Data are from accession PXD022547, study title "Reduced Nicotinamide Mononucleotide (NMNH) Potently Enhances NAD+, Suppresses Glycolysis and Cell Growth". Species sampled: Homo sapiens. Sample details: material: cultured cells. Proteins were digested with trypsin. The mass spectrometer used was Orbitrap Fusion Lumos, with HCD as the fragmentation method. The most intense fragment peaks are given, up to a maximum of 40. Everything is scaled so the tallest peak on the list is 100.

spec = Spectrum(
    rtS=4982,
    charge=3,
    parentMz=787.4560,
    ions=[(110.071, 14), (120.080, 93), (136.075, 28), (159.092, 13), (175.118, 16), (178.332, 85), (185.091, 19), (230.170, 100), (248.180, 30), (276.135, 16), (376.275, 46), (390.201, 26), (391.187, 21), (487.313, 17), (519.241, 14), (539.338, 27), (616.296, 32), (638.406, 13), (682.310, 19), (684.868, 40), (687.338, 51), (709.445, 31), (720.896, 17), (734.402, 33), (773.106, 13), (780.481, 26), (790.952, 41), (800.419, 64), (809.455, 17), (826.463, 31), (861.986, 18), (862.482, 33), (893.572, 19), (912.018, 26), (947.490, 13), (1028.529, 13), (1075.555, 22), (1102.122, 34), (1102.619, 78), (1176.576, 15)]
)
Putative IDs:
* [TMT6plex]-C[Carbamidomethyl]Q[Deamidated]YVTEK[TMT6plex]VLAAVYK[TMT6plex], near certain
Chemical formula: C100[13C]12H181N20[15N]3O29S
Monoisotopic mass: 2359.3430 Da
Precursor error: +1.3 ppm
Intensity explained: 43%
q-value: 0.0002
Observed mass: 2359.346 Da
Residues the ladder does not order: V4-K7
Labelled peaks: 230.170: tag ion, 376.275: y1, 790.952: b9²⁺, 684.868: b7²⁺, 862.482: b11²⁺ isotope, 734.402: b8²⁺, 709.445: y4, 826.463: b10²⁺, 136.075: imm(Y), 539.338: y2, 780.481: y5, 390.201: b1, 682.310: b3, 893.572: y6, 861.986: b11²⁺, 519.241: b2, 638.406: y3